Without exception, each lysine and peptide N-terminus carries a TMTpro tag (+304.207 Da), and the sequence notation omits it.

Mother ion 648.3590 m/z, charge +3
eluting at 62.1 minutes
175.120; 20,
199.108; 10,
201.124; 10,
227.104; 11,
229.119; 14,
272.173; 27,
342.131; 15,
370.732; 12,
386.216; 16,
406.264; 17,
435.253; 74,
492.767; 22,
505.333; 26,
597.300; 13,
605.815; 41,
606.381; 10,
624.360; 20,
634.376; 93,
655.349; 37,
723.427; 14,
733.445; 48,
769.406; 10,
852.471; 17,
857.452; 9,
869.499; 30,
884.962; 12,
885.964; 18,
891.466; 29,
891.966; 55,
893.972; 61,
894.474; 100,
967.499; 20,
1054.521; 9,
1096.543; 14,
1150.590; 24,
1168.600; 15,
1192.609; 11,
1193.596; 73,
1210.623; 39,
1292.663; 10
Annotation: 175.120 [y1 +R]; 272.173 [y2 +P]; 386.216 [y3 +N]; 370.732 [y6++ +VVR]; 869.499 [y7 +E]; 435.253 [y7++]; 492.767 [y8++ +D]; 1210.623 [y10 +PE]; 605.815 [y10++]; 655.349 [y11++ +V]; 769.406 [y13++ +VE]; 406.264 [b1 +T]; 505.333 [b2 +V]; 634.376 [b3 +E]; 733.445 [b4 +V]; 624.360 [y5-NH3]; 723.427 [y6-NH3]; 852.471 [y7-NH3]; 967.499 [y8-NH3]; 1096.543 [y9-NH3]; 1192.609 [y10-H2O]; 1193.596 [y10-NH3]; 597.300 [y10-NH3++]; 1292.663 [y11-NH3]; 606.381 [a3]; 199.108 [int(PE-CO)]; 201.124 [int(VE-CO)]; 227.104 [int(PE)]; 229.119 [int(VE)]; 342.131 [int(PED)]
Interpretation: TVEVPEDEVVRNPR 0.99
Modifications: only the fixed ones | Formula: C77[13C]7H140N22[15N]2O28 | Calculated mass: 1942.0444 Da | Intensity explained: 70% | Bond coverage: 10 of 13 | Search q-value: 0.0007 | Organism: Mus musculus | Neutral mass: 1942.055 Da | Residues the ladder does not order: P5-E6, V9-R11

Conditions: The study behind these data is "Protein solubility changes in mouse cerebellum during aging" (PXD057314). Source species: Mus musculus. Sample details: run type: fraction series; material: cerebellum; fraction: 30. Enzyme: trypsin. Instrument: Orbitrap Exploris 480; fragmentation: HCD.